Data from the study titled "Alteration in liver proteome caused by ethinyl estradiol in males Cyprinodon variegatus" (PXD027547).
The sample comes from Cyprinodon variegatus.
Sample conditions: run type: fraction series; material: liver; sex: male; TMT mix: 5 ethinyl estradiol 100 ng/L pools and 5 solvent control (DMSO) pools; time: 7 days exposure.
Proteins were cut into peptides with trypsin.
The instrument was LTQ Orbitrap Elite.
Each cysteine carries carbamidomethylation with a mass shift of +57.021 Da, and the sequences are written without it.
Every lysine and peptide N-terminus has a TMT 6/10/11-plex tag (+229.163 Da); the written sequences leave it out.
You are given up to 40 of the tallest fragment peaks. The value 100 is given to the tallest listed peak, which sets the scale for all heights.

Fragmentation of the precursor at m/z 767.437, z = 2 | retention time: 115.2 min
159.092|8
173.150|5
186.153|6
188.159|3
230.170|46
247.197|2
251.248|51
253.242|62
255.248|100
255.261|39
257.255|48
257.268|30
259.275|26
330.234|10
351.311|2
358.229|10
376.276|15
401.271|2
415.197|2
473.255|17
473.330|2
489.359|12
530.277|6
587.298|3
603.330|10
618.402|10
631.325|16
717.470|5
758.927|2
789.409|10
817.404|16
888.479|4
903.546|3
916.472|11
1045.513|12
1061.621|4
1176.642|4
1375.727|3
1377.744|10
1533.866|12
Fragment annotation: y1 376.276; y2 489.359; y3 618.402; y4 717.470; y5 903.546; y7 1061.621; y8 1176.642; b1 358.229; b2 473.255; b3 530.277; b4 631.325; b5 817.404; b6 916.472; b7 1045.513; a1 330.234; a4 603.330; a5 789.409; a6 888.479; prec-NH3²⁺ 758.927; prec 1533.866; WVE internal 415.197; imm. W 159.092; cleaved tag 230.170
Proposed peptide: QN[+0.9840]GTWVELK
Conf.: 0.99
Modifications: deamidation on N2; Explained intensity: 38%; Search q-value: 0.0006; From protein: Large ribosomal subunit protein eL21 (A0A3Q2CLZ0); Location: 110-118; Stretches of unproven order: none